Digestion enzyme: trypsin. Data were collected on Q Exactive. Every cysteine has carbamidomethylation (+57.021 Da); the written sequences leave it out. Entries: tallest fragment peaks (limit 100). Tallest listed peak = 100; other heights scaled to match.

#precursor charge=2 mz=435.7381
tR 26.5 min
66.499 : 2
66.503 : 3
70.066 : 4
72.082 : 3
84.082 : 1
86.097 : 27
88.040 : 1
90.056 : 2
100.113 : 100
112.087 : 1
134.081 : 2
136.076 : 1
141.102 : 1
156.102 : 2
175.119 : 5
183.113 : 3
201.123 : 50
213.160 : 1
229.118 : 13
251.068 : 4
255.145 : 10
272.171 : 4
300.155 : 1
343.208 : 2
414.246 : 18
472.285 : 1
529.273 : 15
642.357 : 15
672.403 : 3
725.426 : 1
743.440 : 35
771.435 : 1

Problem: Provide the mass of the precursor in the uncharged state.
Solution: The expression (m/z − 1.00728) × 2 evaluates to 869.462 Da.

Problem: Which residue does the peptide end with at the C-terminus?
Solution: Arginine, R.

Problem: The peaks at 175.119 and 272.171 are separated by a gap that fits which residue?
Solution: Between the peaks lies a gap of 97.052, matching proline (P), for which the residue mass is 97.053.

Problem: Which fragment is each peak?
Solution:
- 175.119: y1+
- 272.171: y2+
- 343.208: y3+
- 414.246: y4+
- 529.273: y5+
- 642.357: y6+
- 229.118: b2+
- 255.145: y2-NH3+
- 88.040: a1+
- 201.123: a2+
- 300.155: internal LDA
- 70.066: immonium P
- 86.097: immonium L/I
- 112.087: immonium R-NH3

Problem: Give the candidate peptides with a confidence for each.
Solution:
1. DILDAAPR: almost certain, 99%

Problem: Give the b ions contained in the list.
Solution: b2.